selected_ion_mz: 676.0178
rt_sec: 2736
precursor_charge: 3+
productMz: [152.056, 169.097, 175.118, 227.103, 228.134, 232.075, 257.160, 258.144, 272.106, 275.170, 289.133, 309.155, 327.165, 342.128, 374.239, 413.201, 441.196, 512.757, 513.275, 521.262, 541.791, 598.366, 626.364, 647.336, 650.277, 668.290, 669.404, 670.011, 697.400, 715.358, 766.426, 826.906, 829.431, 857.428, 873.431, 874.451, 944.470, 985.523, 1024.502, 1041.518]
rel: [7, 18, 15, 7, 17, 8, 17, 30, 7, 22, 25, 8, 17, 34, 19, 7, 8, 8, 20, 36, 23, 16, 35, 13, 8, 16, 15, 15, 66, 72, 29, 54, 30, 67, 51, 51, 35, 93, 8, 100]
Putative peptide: INREIAC(+57.02)KPAGTPEDVQK (prob. 99%)
Elemental formula: C85H144N26O29S; Calculated monoisotopic mass: 2025.0313 Da; Share of listed intensity explained: 86%; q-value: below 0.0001; From protein: Malonyl CoA-acyl carrier protein transacylase (fabD, Q5LR55); Organism: Ruegeria pomeroyi; Order not fixed by the main ion series: I1-N2, R3-E4, G11-T12, P13-D15, Q17-K18
Annotation:
275.17	y2
374.24	y3
715.36	y6
873.43	y8
944.47	y9
1041.52	y10
521.26	y10 2+
228.13	b2
513.28	b4
626.36	b5
697.40	b6
857.43	b7
985.52	b8
541.79	b9 2+
826.91	b15 2+
257.16	y2-H2O
258.14	y2-NH3
1024.50	y10-NH3
647.34	b12-H2O 2+
598.37	a5
669.40	a6
829.43	a7
670.01	precursor-H2O 3+
169.10	PA internal
227.10	PE internal
232.08	AC(+57.02) internal
289.13	C(+57.02)K internal
327.17	PAGT internal
342.13	PED internal
441.20	PEDV internal

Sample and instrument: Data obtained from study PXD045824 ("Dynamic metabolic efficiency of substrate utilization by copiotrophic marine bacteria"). The study's record names Alteromonas macleodii and Ruegeria pomeroyi DSS-3. Two copiotrophic marine bacteria, Ruegeria pomeroyi DSS-3 and Alteromonas macleodii MIT1002, were grown in batch culture on glucose, acetate, or both at equal carbon equivalents. Growth, uptake, respiration and gene and protein expression were followed through the growth cycle to understand determinants of bacterial growth and carbon use efficiency. Proteomes of biological triplicates were measured by label-free LC-MS/MS. The sample: strain: DSS-3; material: cells; medium: acetate. Peptides were produced with trypsin as the protease. Analysis was carried out on Orbitrap Fusion.